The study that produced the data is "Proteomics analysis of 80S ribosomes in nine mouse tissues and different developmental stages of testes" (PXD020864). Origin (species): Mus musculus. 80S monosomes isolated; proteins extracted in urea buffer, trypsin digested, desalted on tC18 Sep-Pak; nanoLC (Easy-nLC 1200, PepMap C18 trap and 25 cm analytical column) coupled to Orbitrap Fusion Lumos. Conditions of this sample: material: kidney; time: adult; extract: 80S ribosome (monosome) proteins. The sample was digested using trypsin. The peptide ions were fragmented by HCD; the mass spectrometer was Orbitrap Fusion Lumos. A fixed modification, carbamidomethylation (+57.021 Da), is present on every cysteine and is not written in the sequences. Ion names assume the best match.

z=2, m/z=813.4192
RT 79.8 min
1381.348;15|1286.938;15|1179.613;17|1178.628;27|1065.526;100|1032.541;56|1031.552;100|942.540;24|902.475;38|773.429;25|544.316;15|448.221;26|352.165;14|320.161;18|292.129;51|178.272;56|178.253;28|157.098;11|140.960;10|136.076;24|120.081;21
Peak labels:
- 544.316: y4
- 773.429: y7
- 902.475: y8
- 1065.526: y9
- 1178.628: y10
- 157.098: b1
- 320.161: b2
- 448.221: b3
- 292.129: int YQ
- 136.076: immonium Y
Best hit: [Carbamyl]-IYQIYEGTAQIQR, highly likely, 85%
Modifications: carbamylation on the N-terminus
Molecular formula: C72H112N20O23
Theoretical neutral mass: 1624.8209 Da
Precursor mass error: +1.8 ppm
Backbone bonds with an ion: 7 of 12
Source protein: Medium-chain specific acyl-CoA dehydrogenase, mitochondrial (Acadm, P45952)
Residues: 396-408
Taxon: Mus musculus